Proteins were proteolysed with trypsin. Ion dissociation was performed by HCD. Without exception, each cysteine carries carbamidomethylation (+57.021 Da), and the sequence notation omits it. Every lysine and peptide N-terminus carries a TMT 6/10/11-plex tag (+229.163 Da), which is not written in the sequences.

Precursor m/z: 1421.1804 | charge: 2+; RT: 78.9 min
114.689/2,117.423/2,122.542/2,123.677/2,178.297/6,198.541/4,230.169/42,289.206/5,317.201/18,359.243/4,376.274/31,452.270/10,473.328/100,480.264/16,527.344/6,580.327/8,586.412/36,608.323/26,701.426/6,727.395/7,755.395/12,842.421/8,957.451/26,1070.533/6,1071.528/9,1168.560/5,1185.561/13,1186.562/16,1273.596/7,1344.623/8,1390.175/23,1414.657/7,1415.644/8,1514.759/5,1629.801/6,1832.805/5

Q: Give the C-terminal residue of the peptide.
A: Lysine, symbol K.

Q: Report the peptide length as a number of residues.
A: Its length is 21 residues.

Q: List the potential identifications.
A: SYQFSDLDSAAVDSDM(+15.99)YDLPK, 0.99

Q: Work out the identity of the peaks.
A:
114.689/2 unassigned,117.423/2 unassigned,122.542/2 unassigned,123.677/2 unassigned,178.297/6 unassigned,198.541/4 unassigned,230.169/42 intact tag,289.206/5 a1+,317.201/18 b1+,359.243/4 unassigned,376.274/31 y1+,452.270/10 a2+,473.328/100 y2+,480.264/16 b2+,527.344/6 unassigned,580.327/8 a3+,586.412/36 y3+,608.323/26 b3+,701.426/6 unassigned,727.395/7 a4+,755.395/12 b4+,842.421/8 b5+,957.451/26 b6+,1070.533/6 b7+,1071.528/9 unassigned,1168.560/5 unassigned,1185.561/13 b8+,1186.562/16 b8+ 13C,1273.596/7 unassigned,1344.623/8 unassigned,1390.175/23 unassigned,1414.657/7 b11+,1415.644/8 unassigned,1514.759/5 unassigned,1629.801/6 unassigned,1832.805/5 unassigned

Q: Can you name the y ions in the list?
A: y1, y2 and y3.

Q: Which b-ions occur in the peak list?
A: b1, b2, b3, b4, b5, b6, b7, b8 and b11.

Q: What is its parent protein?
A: Emerin (Emd, O08579, Mus musculus), residues 59 to 79.